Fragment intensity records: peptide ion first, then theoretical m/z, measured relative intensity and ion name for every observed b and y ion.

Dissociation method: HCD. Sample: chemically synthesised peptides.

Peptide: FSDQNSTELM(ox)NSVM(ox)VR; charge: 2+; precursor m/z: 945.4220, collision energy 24
175.119 370 y1
235.108 100 b2
274.187 300 y2
350.135 50 b3
421.223 679 y3
478.193 280 b4
520.291 280 y4
592.236 390 b5
607.323 410 y5
679.268 180 b6
721.366 739 y6
770.858 200 y13^2+
780.316 80 b7
828.372 140 y14^2+
868.402 839 y7
871.888 130 y15^2+
909.358 160 b8
981.486 999 y8
1022.443 180 b9
1110.528 609 y9
1169.478 120 b10
1211.576 679 y10
1283.521 80 b11
1298.608 699 y11
1370.553 50 b12
1412.651 420 y12
1469.621 50 b13
1715.725 90 b15

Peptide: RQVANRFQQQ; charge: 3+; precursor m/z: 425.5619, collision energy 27
147.076 250 y1
192.621 30 b3^2+
228.140 50 b4^2+
275.135 30 y2
285.167 200 b2
363.212 280 b6^2+
384.235 330 b3
436.746 190 b7^2+
455.272 60 b4
500.775 999 b8^2+
564.805 829 b9^2+
569.315 10 b5
820.406 10 y6

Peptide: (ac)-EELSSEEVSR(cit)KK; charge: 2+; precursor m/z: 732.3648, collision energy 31
147.113 150 y1
275.208 310 y2
301.103 999 b2
414.187 390 b3
432.293 20 y3
501.219 180 b4
519.325 160 y4
525.775 110 y9^2+
582.317 130 y10^2+
618.393 90 y5
646.838 140 y11^2+
747.436 160 y6
846.336 60 b7
876.479 140 y7
963.511 280 y8
1050.543 519 y9
1163.627 80 y10

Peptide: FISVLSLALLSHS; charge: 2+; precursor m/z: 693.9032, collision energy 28
106.050 20 y1
243.109 260 y2
261.160 739 b2
330.141 200 y3
348.192 320 b3
443.225 160 y4
447.260 130 b4
470.777 20 y9^2+
556.309 200 y5
560.344 70 b5
563.827 20 y11^2+
627.346 300 y6
647.376 30 b6
740.430 180 y7
827.462 639 y8
831.497 20 b8
940.546 549 y9
1039.615 150 y10
1126.647 999 y11
1239.731 20 y12

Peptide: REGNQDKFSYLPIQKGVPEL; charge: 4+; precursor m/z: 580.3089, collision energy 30
132.102 949 y1
261.145 30 y2
286.151 70 b2
358.197 689 y3
414.702 30 b7^2+
457.215 110 b4
479.237 210 b12^3+
488.236 250 b8^2+
490.792 320 y9^2+
531.752 290 b9^2+
585.274 210 b5
602.316 50 b15^3+
613.283 689 b10^2+
621.323 340 b16^3+
642.382 90 y6
654.346 270 b17^3+
669.826 999 b11^2+
678.362 40 y18^3+
686.697 30 b18^3+
700.301 410 b6
718.352 160 b12^2+
721.376 50 y19^3+
729.711 110 b19^3+
770.441 250 y7
774.894 200 b13^2+
828.396 200 b7
838.923 170 b14^2+
883.525 60 y8
902.971 40 b15^2+
931.481 110 b16^2+
975.464 90 b8
980.578 190 y9
981.016 120 b17^2+
1062.496 40 b9
1225.560 30 b10
1338.644 80 b11

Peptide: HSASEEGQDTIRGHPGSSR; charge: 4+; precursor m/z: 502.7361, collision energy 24
225.098 140 b2
252.132 999 y5^2+
321.130 30 b6^2+
349.183 10 y3
349.641 20 b7^2+
356.528 60 y10^3+
383.167 30 b4
394.871 40 y11^3+
406.204 70 y4
437.557 40 y12^3+
456.564 160 y13^3+
471.183 10 b9^2+
483.765 50 y9^2+
499.578 60 y14^3+
502.562 490 b14^3+
512.210 140 b5
534.289 120 y10^2+
542.592 30 y15^3+
553.921 10 b16^3+
571.603 110 y16^3+
591.802 300 y11^2+
595.282 220 y17^3+
624.293 210 y18^3+
641.253 100 b6
655.832 60 y12^2+
684.342 180 y13^2+
698.274 50 b7
748.864 60 y14^2+
753.340 629 b14^2+
813.385 40 y15^2+
856.901 50 y16^2+
941.360 30 b9

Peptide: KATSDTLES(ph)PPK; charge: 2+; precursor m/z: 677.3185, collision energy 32
147.113 210 y1
200.139 230 b2
244.166 270 y2
301.187 80 b3
341.218 999 y3
388.219 30 b4
503.246 130 b5
508.217 60 y4
527.229 40 y9^2+
555.739 130 b10^2+
604.294 40 b6
717.378 70 b7
750.343 40 y6
846.420 60 b8
851.391 80 y7
966.418 70 y8
1053.450 100 y9
1154.498 180 y10
1225.535 130 y11

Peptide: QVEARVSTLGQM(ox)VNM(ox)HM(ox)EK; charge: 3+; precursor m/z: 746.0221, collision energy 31
147.113 500 y1
228.134 500 b2
276.155 125 y2
423.191 624 y3
521.288 250 b10^2+
534.220 500 y8^2+
560.250 624 y4
585.317 375 b11^2+
658.835 500 b12^2+
707.285 375 y5
821.328 999 y6
871.463 500 b8
920.396 749 y7
940.445 375 y16^2+
984.547 624 b9
1004.966 624 y17^2+
1041.569 500 b10
1067.432 250 y8
1169.627 500 b11

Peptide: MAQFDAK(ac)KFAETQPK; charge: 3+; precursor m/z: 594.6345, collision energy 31
147.113 130 y1
203.085 280 b2
244.166 839 y2
331.143 160 b3
473.272 210 y4
474.761 60 y8^2+
559.814 150 y9^2+
595.332 460 y10^2+
602.314 180 y5
652.846 470 y11^2+
673.352 450 y6
726.380 999 y12^2+
790.409 529 y13^2+
820.420 559 y7
825.928 949 y14^2+
948.515 350 y8
1118.620 60 y9
1189.658 60 y10
1304.684 50 y11

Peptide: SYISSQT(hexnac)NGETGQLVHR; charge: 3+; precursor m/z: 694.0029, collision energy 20
175.119 30 y1
251.103 659 b2
312.178 50 y2
364.187 270 b3
451.219 100 b4
538.251 20 b5
555.786 20 y10^2+
707.850 30 y11^2+
771.879 90 y12^2+
810.458 20 y7
815.395 200 y13^2+
858.911 999 y14^2+
915.453 619 y15^2+